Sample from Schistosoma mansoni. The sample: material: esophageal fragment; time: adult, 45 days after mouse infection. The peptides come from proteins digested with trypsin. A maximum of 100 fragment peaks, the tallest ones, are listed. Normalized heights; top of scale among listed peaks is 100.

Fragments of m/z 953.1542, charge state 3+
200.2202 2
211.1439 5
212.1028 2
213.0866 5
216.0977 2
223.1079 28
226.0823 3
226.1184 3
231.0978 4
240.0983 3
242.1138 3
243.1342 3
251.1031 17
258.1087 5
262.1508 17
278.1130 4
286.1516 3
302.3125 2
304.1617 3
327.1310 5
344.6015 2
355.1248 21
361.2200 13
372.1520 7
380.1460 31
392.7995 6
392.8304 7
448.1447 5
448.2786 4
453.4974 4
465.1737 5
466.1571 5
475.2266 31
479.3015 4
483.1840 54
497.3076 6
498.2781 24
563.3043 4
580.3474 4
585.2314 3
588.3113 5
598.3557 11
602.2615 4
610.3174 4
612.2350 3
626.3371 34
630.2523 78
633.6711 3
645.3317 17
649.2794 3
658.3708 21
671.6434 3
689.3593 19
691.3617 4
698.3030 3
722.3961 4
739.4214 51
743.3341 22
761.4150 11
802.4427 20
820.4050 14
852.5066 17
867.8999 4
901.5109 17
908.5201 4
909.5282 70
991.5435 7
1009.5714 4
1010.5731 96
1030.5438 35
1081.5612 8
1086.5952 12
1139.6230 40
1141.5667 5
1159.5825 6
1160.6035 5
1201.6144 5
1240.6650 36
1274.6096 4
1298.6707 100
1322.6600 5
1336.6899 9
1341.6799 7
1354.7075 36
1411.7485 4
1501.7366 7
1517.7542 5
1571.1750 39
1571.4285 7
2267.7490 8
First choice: [Gln->pyro-Glu]-QNEQFIKPIGTTYNTETGILQHVSR
Match confidence: 99%
Elemental formula: C126H197N35O41 | Monoisotopic mass: 2856.4406 Da | Error: +0.1 ppm | Bond coverage: 17 of 24 | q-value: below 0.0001 | Measured neutral mass: 2856.441 Da | Order not fixed by the main ion series: Q1-N2, K7-I9, G10-Y13, S24-R25
Peak labels:
m/z 1010.5731: y9+
m/z 630.2523: b5+
m/z 909.5282: y8+
m/z 483.1840: b4+
m/z 739.4214: y6+
m/z 1139.6230: y10+
m/z 1354.7075: y12+
m/z 1240.6650: y11+
m/z 626.3371: y5+
m/z 498.2781: y4+
m/z 743.3341: b6+
m/z 355.1248: b3+
m/z 262.1508: y2+
m/z 852.5066: y7+
m/z 361.2200: y3+
m/z 1336.6899: y12-H2O+
m/z 1081.5612: b9+
m/z 372.1520: internal NEQ
m/z 258.1087: internal EQ
m/z 465.1737: b4-H2O+
m/z 466.1571: b4-NH3+
m/z 211.1439: internal PI
m/z 213.0866: internal TE-H2O
m/z 327.1310: a3+
m/z 722.3961: y6-NH3+
m/z 602.2615: a5+
m/z 231.0978: internal TE
m/z 278.1130: internal YN
m/z 226.0823: b2+
m/z 240.0983: internal EQ-H2O
m/z 216.0977: internal NT
Likely co-fragmented peptide: VSGKPTPQLTWYLNDEPIEQDSITK (3+, m/z 953.82): y4+ 448.2786, y5+ 563.3043, y6+ 691.3617, y7+ 820.4050, b9+ 908.5201, b10+ 1009.5714, y9+ 1030.5438, y10+ 1159.5825, y11+ 1274.6096, y13+ 1501.7366